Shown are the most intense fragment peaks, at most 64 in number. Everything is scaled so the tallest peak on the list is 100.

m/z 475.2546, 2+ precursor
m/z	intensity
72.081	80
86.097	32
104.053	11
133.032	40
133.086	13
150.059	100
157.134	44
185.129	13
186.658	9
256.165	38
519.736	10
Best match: ALALGSSTVM - 0.65
Precursor neutral mass: 948.495 Da
Marked peaks:
  72.081 imm. V
  86.097 imm. L/I
  104.053 imm. M
  150.059 y1
  157.134 a2
  185.129 b2
  256.165 b3

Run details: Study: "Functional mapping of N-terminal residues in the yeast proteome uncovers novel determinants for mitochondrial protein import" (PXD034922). Organism: Saccharomyces cerevisiae. enzyme=trypsin. Peptides were fragmented with HCD and the spectra were recorded on Q Exactive.